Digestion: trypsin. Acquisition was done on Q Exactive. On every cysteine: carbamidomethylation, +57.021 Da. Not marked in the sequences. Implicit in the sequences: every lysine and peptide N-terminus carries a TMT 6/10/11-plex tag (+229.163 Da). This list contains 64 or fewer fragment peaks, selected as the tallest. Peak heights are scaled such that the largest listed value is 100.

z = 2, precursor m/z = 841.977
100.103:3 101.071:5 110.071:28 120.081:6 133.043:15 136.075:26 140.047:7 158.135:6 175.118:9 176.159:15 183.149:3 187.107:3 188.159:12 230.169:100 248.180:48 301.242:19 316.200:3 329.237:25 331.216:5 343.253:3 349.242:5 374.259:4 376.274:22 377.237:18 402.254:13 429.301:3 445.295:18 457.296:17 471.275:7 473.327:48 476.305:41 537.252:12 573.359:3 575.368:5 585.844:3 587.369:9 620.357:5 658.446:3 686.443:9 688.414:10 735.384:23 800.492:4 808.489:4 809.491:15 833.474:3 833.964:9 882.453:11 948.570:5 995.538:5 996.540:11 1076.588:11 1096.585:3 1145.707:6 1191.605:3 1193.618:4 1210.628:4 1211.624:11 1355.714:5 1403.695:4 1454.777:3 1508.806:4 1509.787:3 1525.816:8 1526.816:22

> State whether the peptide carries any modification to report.
No, there is none to report.

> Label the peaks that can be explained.
| m/z | ion |
|---|---|
| 101.07 | imm Q |
| 120.08 | imm F |
| 136.08 | imm Y |
| 230.17 | intact tag |
| 301.24 | a1 |
| 329.24 | b1 |
| 376.27 | y1 |
| 429.30 | a2 |
| 457.30 | b2 |
| 473.33 | y2 |
| 587.37 | y3 |
| 620.36 | b3 |
| 688.41 | y4 |
| 735.38 | b4 |
| 882.45 | b5 |
| 948.57 | y6 |
| 995.54 | b6 |
| 1096.59 | b7 |
| 1210.63 | b8 |

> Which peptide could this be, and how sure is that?
VQYDFITNPK (confident, 99%)

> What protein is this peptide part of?
sphingolipid 4-desaturase (NEMVEDRAFT_v1g174147, A7STF3), residues 296 to 305 (not unique: other genes encoding it, 1).